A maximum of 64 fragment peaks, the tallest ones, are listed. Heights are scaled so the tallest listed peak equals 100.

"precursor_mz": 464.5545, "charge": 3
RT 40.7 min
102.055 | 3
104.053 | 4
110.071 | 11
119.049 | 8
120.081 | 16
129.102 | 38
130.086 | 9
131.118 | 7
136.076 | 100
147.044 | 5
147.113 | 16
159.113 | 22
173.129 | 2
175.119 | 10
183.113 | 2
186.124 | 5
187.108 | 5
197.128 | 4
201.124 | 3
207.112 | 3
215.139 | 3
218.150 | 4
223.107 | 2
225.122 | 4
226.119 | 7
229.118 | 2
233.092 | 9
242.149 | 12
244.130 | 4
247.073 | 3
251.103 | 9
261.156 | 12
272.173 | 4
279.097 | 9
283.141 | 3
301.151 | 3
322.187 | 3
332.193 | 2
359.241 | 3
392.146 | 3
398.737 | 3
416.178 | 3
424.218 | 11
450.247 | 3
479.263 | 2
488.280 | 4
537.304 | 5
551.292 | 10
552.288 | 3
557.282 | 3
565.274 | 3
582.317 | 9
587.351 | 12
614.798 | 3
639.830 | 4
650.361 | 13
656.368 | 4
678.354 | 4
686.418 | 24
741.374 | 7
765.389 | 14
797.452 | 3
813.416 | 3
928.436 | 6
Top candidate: YDGKDFEIYNK
Reliability: 0.99
Close rivals: none in contention
Monoisotopic mass: 1390.6405 Da
Error: +0.8 ppm
Matched intensity: 48%
Measured neutral mass: 1390.642 Da
Marked peaks: y(1) at 147.113, y(2) at 261.156, y(3) at 424.218, y(4) at 537.304, y(6) at 813.416, y(7) at 928.436, y(9)^2+ at 557.282, y(10)^2+ at 614.798, b(2) at 279.097, y(1)-H2O at 129.102, y(1)-NH3 at 130.086, y(2)-NH3 at 244.130, a(2) at 251.103, DGK internal at 301.151, DFE internal at 392.146, DGKD internal at 416.178, imm. E at 102.055, imm. F at 120.081, imm. Y at 136.076

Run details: The biological material was derived from Maribacter sp. MAR_2009_72. Experimental condition: strain: MAR_2009_72 (DSM 29384); material: cells; medium: HaHa_100V with 0.3 g/L casamino acids; treatment: galactose; dose: 2 g/L; time: harvest at OD600 0.25. For digestion, trypsin was used. Peptides were fragmented with HCD and the spectra were recorded on Q Exactive HF.